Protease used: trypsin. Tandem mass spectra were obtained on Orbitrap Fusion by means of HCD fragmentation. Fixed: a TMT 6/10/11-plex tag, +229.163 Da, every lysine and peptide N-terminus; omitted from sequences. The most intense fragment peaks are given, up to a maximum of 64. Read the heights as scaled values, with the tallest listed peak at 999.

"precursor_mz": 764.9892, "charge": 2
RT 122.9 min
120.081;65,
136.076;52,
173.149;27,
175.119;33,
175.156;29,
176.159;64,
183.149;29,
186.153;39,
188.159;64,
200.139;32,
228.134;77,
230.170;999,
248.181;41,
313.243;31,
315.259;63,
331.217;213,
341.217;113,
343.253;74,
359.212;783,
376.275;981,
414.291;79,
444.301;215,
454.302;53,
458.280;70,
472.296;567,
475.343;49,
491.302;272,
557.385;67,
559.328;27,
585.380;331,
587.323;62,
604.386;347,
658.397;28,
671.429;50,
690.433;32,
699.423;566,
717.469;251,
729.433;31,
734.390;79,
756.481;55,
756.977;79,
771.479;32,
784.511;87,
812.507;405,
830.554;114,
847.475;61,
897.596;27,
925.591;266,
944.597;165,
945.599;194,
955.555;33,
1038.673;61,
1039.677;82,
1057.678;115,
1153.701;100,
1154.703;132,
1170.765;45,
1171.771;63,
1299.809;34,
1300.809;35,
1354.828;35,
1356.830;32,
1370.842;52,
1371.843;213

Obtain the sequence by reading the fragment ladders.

Precursor (2+) at m/z 764.9892: neutral mass 1527.964 Da.

From a start of water plus a proton (19.018), the y ions read from the C-terminal end:
y1 376.275: +357.257 = K(+229.16)
y2 491.302: +115.027 = D
y3 604.386: +113.084 = L/I
y4 717.469: +113.083 = L/I
y5 830.554: +113.085 = L/I
y6 944.597: +114.043 = N
y7 1057.678: +113.081 = L/I
y8 1170.765: +113.087 = L/I
Delta mass, final y ion to intact peptide (MH+): 358.21 = E with the terminal +229.16

Beginning at a proton (1.007), read the b ions from the N-terminus:
b1 359.212: +358.205 = E with the terminal +229.16
b2 472.296: +113.084 = L/I
b3 585.380: +113.084 = L/I
b4 699.423: +114.043 = N
b5 812.507: +113.084 = L/I
b6 925.591: +113.084 = L/I
b7 1038.673: +113.082 = L/I
b8 1153.701: +115.028 = D
The last b ion falls 357.26 short of MH+ minus water, which corresponds to K(+229.16)

The matched peptide is EIINLIIDK, calculated mass 1527.964 Da. Note that the steps do not separate L from I.

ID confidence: 0.99
Fragment annotation:
200.139: int(IN-28)
228.134: int(IN)
230.170: intact tag
331.217: a1
341.217: int(IIN)
359.212: b1
376.275: y1
444.301: a2
454.302: int(IINL)
472.296: b2
491.302: y2
557.385: a3
585.380: b3
604.386: y3
671.429: a4
699.423: b4
717.469: y4
756.481: precursor-17^2
756.977: precursor-17^2+i
784.511: a5
812.507: b5
830.554: y5
897.596: a6
925.591: b6
944.597: y6
945.599: y6+i
1038.673: b7
1039.677: y7-18
1057.678: y7
1153.701: b8
1154.703: b8+i
1170.765: y8
1171.771: y8+i